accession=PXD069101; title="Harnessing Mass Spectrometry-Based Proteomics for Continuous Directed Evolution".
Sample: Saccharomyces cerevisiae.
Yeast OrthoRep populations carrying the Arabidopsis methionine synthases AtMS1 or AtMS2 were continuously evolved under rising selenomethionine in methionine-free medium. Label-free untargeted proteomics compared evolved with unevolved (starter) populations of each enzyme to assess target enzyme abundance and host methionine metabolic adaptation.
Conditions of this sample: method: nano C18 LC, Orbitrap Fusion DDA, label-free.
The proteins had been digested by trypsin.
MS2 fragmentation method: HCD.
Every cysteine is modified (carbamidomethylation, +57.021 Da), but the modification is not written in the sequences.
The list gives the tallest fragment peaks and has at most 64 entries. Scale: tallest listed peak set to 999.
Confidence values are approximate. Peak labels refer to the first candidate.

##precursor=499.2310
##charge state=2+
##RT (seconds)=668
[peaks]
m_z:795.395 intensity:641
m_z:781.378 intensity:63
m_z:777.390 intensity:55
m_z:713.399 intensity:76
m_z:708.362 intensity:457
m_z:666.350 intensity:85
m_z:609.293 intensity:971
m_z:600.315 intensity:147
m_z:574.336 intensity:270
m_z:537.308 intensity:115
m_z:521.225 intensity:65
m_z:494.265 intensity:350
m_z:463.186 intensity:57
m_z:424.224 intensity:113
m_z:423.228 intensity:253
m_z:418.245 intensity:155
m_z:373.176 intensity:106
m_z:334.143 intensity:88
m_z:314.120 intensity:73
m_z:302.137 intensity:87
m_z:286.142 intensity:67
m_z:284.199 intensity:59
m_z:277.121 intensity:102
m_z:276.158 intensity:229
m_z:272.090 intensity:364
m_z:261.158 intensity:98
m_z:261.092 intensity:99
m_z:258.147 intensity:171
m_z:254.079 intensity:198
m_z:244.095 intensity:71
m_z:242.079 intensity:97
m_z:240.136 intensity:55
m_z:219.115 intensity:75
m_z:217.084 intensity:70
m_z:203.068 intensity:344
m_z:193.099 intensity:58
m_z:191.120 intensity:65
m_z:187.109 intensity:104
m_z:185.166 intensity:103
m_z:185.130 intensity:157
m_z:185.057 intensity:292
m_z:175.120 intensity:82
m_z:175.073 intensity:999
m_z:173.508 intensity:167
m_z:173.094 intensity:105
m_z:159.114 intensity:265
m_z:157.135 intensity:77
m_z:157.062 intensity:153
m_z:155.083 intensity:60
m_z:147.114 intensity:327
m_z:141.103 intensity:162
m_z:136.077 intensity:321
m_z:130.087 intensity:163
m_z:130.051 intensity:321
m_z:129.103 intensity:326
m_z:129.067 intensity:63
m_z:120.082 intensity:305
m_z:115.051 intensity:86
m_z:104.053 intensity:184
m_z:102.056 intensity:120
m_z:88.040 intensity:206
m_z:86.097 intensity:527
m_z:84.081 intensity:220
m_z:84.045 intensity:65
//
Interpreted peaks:
147.114,y1+
276.158,y2+
423.228,y3+
494.265,y4+
609.293,y5+
708.362,y6+
795.395,y7+
203.068,b2+
129.103,y1-H2O+
130.087,y1-NH3+
258.147,y2-H2O+
777.390,y7-H2O+
185.057,b2-H2O+
272.090,b3-H2O+
88.040,a1+
175.073,a2+
159.114,int(SV-CO)
187.109,int(SV)
191.120,int(AF-CO)
219.115,int(AF)
277.121,int(FE)
286.142,int(VDA)
302.137,int(SVD)
334.143,int(DAF)
373.176,int(SVDA)
463.186,int(DAFE)
84.045,immonium E-H2O
84.081,immonium K-NH3
102.056,immonium E
120.082,immonium F
Top candidate: DSSVDAFEK
Estimated confidence: confident, 99%
Runners-up: none found
Theoretical neutral mass: 996.4400 Da
Mass error: +7.5 ppm
Bond coverage: 7 of 8
Species: Saccharomyces cerevisiae
Precursor neutral mass: 996.447 Da